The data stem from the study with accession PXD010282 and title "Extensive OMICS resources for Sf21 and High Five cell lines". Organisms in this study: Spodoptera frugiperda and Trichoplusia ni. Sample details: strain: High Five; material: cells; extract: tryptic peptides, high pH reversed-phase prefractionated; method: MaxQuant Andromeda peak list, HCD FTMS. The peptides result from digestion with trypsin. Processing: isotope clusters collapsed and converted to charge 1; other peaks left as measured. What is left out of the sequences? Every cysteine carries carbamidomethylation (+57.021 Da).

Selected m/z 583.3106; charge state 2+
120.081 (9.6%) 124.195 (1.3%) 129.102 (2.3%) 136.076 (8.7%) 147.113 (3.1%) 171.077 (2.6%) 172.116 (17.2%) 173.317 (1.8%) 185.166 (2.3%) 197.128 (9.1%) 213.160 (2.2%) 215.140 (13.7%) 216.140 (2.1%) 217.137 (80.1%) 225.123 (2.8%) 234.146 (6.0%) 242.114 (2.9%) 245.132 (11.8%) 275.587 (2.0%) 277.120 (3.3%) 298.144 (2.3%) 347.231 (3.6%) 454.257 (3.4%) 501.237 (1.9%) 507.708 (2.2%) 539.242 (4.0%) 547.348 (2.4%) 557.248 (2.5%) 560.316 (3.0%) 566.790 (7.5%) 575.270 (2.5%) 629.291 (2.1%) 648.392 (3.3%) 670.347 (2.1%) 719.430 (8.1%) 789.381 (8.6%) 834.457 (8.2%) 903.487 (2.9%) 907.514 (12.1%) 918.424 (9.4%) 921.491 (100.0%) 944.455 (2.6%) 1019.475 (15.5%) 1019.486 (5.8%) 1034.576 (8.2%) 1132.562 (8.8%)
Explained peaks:
y1 +K 147.113
y2 +S 234.146
y3 +L 347.231
y5 +SL 547.348
y6 +T 648.392
y7 +A 719.430
y8 +D 834.457
y9 +S 921.491
y10 +I 1034.576
b2 +MI 245.132
y1-H2O 129.102
y9-H2O 903.487
a2 217.137
Rank 1: MISDATSLLSK
Certainty: 99%
Other possibilities: nothing close
Modifications: none; Chemical formula: C49H88N12O18S; Calculated mass: 1164.6060 Da; Precursor error: +0.5 ppm; Bonds covered: 9 of 10; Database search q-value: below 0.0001; Observed mass: 1164.607 Da; Residues the ladder does not order: S7-L8